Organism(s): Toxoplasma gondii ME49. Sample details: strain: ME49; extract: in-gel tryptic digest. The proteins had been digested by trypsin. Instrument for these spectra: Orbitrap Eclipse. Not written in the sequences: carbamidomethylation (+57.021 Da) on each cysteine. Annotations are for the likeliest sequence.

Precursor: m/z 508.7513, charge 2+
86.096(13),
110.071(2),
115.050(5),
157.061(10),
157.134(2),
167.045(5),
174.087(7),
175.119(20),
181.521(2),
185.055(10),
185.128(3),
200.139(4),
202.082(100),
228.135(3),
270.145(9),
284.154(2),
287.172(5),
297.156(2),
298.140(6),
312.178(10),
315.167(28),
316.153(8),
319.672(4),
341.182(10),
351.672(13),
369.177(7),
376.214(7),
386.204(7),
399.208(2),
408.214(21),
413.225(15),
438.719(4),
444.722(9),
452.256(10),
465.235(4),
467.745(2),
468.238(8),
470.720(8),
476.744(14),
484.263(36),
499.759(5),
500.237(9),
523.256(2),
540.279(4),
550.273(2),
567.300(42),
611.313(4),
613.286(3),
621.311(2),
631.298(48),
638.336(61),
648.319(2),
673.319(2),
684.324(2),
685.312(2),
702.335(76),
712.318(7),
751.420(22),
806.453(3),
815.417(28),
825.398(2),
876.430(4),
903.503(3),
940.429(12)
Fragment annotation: {"y1 +R": 175.119, "y2 +H": 312.178, "y3 +T": 413.225, "y4 +A": 484.263, "y5 +M(+15.99)": 631.298, "y5²⁺": 316.153, "y6 +A": 702.335, "y6²⁺": 351.672, "y7 +L": 815.417, "y7²⁺": 408.214, "y8²⁺ +N": 465.235, "b2 +SN": 202.082, "b3 +L": 315.167, "b4 +A": 386.204, "y5-CH4SO": 567.300, "y5-H2O": 613.286, "y5-CH4SO²⁺": 284.154, "y6-CH4SO": 638.336, "y6-H2O": 684.324, "y6-NH3": 685.312, "y6-CH4SO²⁺": 319.672, "y7-CH4SO": 751.420, "y7-CH4SO²⁺": 376.214, "y7-H2O²⁺": 399.208, "b2-NH3": 185.055, "b3-H2O": 297.156, "b3-NH3": 298.140, "b4-NH3": 369.177, "b6-CH4SO": 540.279, "a2": 174.087, "a3": 287.172, "precursor-NH3²⁺": 500.237, "LA-CO internal": 157.134, "LA internal": 185.128, "NL-CO internal": 200.139, "NL internal": 228.135, "imm. L/I": 86.096, "imm. H": 110.071}
Candidate sequences: {"SNLAM(+15.99)ATHR": "99%"}
Modifications: oxidation on M5 | Elemental formula: C40H69N15O14S | Theoretical neutral mass: 1015.4869 Da | Bond coverage: 8 of 8 | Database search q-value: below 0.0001 | Protein match: asparagine--tRNA ligase (TGME49_270510, S8EYC0)